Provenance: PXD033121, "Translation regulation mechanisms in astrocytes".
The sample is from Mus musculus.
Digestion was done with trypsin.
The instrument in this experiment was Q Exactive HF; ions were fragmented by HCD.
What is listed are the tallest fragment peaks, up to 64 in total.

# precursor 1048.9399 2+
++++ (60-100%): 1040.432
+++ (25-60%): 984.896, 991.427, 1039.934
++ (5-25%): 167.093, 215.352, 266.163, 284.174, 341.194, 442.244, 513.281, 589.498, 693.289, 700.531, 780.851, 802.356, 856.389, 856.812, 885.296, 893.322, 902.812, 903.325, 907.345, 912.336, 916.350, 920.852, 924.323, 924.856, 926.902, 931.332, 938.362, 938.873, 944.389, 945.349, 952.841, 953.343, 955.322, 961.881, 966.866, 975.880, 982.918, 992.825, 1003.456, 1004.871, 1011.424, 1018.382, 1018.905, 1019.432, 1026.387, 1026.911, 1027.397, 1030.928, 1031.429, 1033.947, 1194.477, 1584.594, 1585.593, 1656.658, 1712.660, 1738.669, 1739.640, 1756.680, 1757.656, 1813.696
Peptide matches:
  DEYERHNSYTC[Carbamidomethyl]EATH[Carbamidomethyl]K, 0.70
Neutral mass: 2095.865 Da
Ion assignments: 341.194 = y2 | 442.244 = y3 | 513.281 = y4 | 693.289 = b5 | 780.851 = y12(2+) | 802.356 = y6 | 926.902 = y14(2+) | 944.389 = b7 | 966.866 = b15-18(2+) | 975.880 = b15(2+) | 982.918 = y15-17(2+) | 991.427 = y15(2+) | 1031.429 = b8 | 1039.934 = parent-18(2+) | 1040.432 = parent-17(2+) | 1194.477 = b9 | 1584.594 = b12 | 1585.593 = b12 13C | 1738.669 = b14-18 | 1739.640 = b14-17 | 1756.680 = b14